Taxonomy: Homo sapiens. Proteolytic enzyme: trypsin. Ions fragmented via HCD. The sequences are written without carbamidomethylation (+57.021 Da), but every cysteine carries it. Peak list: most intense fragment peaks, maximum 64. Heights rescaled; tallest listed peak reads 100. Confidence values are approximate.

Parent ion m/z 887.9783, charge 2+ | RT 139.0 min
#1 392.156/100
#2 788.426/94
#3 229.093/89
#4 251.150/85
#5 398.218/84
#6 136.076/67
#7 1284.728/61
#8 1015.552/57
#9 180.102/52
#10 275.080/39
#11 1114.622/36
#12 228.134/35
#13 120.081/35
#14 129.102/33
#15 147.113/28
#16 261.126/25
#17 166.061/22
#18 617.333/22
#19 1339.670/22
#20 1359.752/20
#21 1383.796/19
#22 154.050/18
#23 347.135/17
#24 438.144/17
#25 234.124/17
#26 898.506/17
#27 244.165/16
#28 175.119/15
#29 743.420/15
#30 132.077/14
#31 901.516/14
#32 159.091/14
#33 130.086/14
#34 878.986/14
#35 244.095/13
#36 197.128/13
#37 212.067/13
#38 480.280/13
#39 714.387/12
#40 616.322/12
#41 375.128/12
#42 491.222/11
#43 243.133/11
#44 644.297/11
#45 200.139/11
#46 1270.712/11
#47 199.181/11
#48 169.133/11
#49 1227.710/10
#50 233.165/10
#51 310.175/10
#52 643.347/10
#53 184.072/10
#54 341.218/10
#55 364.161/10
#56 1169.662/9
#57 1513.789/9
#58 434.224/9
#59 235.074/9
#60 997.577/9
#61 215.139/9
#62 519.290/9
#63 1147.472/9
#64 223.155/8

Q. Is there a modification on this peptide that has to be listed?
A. No reportable modification.

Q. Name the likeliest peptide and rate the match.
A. NNYVGLVNIPTASVTGR
Confidence: 99%

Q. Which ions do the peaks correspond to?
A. b3 392.156 | y8 788.426 | b2 229.093 | Y immonium 136.076 | y13 1284.728 | y10 1015.552 | y11 1114.622 | internal-NI 228.134 | y14 1383.796 | y1 175.119 | y9 901.516 | b2-NH3 212.067 | b3-NH3 375.128 | b4 491.222 | internal-NI-CO 200.139 | y12 1227.710 | a3 364.161 | y5 519.290